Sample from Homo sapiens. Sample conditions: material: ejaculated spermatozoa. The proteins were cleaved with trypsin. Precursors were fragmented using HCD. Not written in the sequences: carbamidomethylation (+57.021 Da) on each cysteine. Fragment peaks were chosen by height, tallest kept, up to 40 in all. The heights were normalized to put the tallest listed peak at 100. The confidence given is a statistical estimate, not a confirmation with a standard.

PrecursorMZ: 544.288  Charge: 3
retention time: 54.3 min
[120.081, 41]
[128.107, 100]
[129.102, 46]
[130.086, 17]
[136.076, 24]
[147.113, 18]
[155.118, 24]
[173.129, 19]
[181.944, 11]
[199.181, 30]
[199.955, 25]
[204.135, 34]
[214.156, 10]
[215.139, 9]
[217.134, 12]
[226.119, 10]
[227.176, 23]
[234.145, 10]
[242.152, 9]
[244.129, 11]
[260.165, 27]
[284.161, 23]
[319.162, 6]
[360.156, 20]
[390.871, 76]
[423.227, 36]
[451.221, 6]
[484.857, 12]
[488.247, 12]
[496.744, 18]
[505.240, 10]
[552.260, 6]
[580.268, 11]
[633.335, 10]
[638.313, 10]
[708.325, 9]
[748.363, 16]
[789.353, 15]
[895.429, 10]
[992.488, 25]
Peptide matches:
- [+42.0106]-LQLLEPFDKWDGK [99%]
Mods: acetylation on the N-terminus; Monoisotopic mass: 1629.8403 Da; Bonds covered: 9 of 12; Protein match: Aconitate hydratase, mitochondrial (ACO2, Q99798); Position in protein: 565-577; Taxon: Homo sapiens; Neutral mass: 1629.842 Da; Order taken from the database: L1-Q2, L3-E5
Annotated peaks: {"a1": 128.107, "y1-H2O": 129.102, "immonium F": 120.081, "y2": 204.135, "y8": 992.488, "b2": 284.161, "int. PFD": 360.156, "y8^2": 496.744, "y1": 147.113, "y1-NH3": 130.086, "y6": 748.363, "int. PFDKWD": 789.353, "int. PFDK": 488.247, "y4": 505.240, "y5": 633.335, "y7": 895.429, "y9-H2O^2": 552.260, "y3": 319.162}